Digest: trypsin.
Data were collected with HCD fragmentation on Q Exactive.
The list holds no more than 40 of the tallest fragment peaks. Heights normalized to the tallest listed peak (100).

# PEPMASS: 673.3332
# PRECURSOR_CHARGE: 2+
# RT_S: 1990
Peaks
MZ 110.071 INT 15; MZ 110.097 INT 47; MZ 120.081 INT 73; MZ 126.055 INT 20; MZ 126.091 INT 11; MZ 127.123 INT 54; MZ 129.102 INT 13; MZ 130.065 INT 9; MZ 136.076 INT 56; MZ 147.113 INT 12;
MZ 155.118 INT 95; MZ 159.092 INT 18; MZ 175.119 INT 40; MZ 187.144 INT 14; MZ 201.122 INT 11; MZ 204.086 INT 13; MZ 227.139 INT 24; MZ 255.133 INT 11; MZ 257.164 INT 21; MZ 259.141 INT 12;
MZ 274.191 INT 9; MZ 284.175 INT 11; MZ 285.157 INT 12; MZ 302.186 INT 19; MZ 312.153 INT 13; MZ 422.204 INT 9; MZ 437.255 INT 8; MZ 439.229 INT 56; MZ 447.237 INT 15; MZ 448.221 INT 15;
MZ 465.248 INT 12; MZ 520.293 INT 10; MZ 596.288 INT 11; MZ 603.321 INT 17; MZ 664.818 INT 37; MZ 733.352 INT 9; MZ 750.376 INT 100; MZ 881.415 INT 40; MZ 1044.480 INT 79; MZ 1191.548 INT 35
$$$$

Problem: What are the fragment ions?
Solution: 175.119 [y1 +R], 439.229 [y3 +YT], 750.376 [y6 +PVD], 881.415 [y7 +M], 1044.480 [y8 +Y], 1191.548 [y9 +F], 155.118 [b1 +(+26)-K], 302.186 [b2 +F], 465.248 [b3 +Y], 596.288 [b4 +M], 259.141 [y2-NH3], 422.204 [y3-NH3], 733.352 [y6-NH3], 284.175 [b2-H2O], 285.157 [b2-NH3], 447.237 [b3-H2O], 448.221 [b3-NH3], 127.123 [a1], 274.191 [a2], 437.255 [a3], 664.818 [precursor-NH3^2], 312.153 [internal PVD], 120.081 [imm. F], 136.076 [imm. Y]

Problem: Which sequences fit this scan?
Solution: (+26)-KFYMPVDYTR (fairly confident, 90%)

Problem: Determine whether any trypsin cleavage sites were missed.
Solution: 1; cleavage was missed after K1.

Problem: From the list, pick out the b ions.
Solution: b1, b2, b3 and b4.